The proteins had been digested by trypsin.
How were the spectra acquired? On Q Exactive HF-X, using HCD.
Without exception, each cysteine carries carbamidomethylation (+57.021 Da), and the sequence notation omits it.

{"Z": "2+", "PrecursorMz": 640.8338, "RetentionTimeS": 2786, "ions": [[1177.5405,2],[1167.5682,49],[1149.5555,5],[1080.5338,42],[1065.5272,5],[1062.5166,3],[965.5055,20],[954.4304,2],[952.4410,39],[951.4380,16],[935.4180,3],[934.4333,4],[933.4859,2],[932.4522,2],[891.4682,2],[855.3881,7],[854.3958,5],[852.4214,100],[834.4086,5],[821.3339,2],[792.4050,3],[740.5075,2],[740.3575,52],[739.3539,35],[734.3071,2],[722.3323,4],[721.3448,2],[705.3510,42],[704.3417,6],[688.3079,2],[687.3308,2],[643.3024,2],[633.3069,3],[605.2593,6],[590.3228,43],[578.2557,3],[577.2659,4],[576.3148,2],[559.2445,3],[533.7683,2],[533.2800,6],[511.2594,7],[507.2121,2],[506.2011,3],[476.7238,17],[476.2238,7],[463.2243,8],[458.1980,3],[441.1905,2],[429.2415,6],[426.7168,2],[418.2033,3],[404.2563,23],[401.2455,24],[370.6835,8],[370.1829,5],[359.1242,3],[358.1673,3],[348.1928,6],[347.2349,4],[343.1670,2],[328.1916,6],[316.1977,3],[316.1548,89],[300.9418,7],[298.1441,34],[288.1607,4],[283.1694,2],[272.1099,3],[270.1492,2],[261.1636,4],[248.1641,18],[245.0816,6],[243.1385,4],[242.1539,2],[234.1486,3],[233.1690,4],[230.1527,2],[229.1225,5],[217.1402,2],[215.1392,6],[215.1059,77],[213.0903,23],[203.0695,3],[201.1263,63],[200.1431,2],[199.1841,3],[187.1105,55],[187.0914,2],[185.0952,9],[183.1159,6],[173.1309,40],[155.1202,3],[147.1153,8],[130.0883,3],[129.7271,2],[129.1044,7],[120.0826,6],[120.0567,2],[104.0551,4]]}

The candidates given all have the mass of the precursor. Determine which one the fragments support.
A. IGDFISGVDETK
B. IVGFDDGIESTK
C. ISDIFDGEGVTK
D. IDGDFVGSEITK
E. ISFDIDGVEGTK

Selected: C, ISDIFDGEGVTK. b and y ions matched to peaks: 3 for A, 3 for B, 15 for C, 4 for D and 9 for E.

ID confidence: 99%
What each peak is: y1 +K = 147.12 | y2 +T = 248.16 | y3 +V = 347.23 | y4 +G = 404.26 | y6 +GE = 590.32 | y7 +D = 705.35 | y8 +F = 852.42 | y8++ = 426.72 | y9 +I = 965.51 | y10 +D = 1080.53 | y11 +S = 1167.57 | b2 +IS = 201.13 | b3 +D = 316.15 | b4 +I = 429.24 | b5 +F = 576.31 | b9 = 934.43 | y1-H2O = 129.10 | y1-NH3 = 130.09 | y2-H2O = 230.15 | y8-H2O = 834.41 | y8-NH3++ = 418.20 | y10-H2O = 1062.52 | y11-H2O = 1149.56 | b2-H2O = 183.12 | b3-H2O = 298.14 | a2 = 173.13 | a3 = 288.16 | a4 = 401.25 | int(SD) = 203.07 | int(DI) = 229.12 | int(IF-CO) = 233.17 | int(IF) = 261.16 | int(GEGV) = 343.17 | int(DGEG) = 359.12 | int(SDIF) = 463.22 | immonium F = 120.08
Probable second peptide in the scan: DVLPDPMYNSK (2+, m/z 639.82): b2 = 215.11 | y2 = 234.15 | b3 = 328.19 | y3 = 348.19 | y4 = 511.26 | y6 = 739.35 | y8 = 951.44